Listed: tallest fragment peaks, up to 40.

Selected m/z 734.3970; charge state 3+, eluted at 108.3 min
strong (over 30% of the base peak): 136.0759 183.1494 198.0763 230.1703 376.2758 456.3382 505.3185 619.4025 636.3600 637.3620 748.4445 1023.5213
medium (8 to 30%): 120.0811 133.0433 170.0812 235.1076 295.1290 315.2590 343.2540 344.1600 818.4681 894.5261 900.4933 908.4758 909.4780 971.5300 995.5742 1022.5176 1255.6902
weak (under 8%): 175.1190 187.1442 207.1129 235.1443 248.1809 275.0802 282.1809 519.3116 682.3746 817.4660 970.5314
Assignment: [TMT6plex]-LLYEC[Carbamidomethyl]NPIAYVMEK[TMT6plex], probability 99%
Modifications: a TMT 6/10/11-plex tag on the N-terminus, carbamidomethylation on C5 and a TMT 6/10/11-plex tag on K14
Molecular formula: C95[13C]8H163N19[15N]2O27S2
Calculated monoisotopic mass: 2200.1678 Da
Bond coverage: 9 of 13
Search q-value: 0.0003
Measured neutral mass: 2200.169 Da
Assigned peaks:
133.04 → imm(C(cam))
136.08 → imm(Y)
207.11 → int(AY-CO)
230.17 → intact tag
235.11 → int(AY)
275.08 → int(C[Carbamidomethyl]N)
282.18 → int(PIA)
315.26 → a1+
343.25 → b1+
376.28 → y1+
456.34 → b2+
505.32 → y2+
619.40 → b3+
636.36 → y3+
748.44 → b4+
908.48 → b5+
1022.52 → b6+

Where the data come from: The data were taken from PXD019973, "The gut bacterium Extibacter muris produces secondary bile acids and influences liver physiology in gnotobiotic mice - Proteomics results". Sample species: Mus musculus. Mice were colonized from birth with the minimal microbiota Oligo-MM with or without Extibacter muris and fed a low-fat or high-fat diet for eight weeks. Liver proteomes were measured by TMT-labelled untargeted proteomics to assess the effect of E. muris colonization. Liver lysed in urea/CHAPS buffer, desalted, TMT-10-plex labelled; nano-UPLC (C18, 150 min gradient) on Q Exactive HF; search against mouse UniProt in ProteomeDiscoverer 2.2. Conditions of this sample: material: liver. Proteins were digested with trypsin. Spectra from Q Exactive HF.